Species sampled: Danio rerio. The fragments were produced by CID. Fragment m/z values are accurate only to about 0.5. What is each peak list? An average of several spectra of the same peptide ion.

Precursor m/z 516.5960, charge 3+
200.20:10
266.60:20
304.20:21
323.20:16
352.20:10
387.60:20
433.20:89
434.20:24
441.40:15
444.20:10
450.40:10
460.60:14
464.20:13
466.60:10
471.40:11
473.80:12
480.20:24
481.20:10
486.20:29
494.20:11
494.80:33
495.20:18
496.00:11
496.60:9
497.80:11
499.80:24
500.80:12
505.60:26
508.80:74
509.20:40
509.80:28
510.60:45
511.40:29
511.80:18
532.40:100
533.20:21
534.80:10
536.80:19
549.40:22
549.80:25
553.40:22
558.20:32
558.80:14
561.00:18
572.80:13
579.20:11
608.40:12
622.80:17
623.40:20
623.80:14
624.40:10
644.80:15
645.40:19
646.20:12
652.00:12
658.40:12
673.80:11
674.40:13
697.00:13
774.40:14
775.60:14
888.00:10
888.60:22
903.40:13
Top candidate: AKMEATAAELVEER, probability 99%
Theoretical neutral mass: 1546.7661 Da
Share of listed intensity explained: 36%
Bonds covered: 6 of 13
Order taken from the database: A1-K2, M3-A7, A8-E9, E13-R14
Assigned peaks:
200.20 → b2
304.20 → y2
352.20 → b7^2
433.20 → y3
434.20 → y3 iso1
508.80 → b10^2
510.60 → precursor-H2O^3
532.40 → y4
558.20 → b11^2
622.80 → b12^2
645.40 → y5
774.40 → y6 or b8
903.40 → b9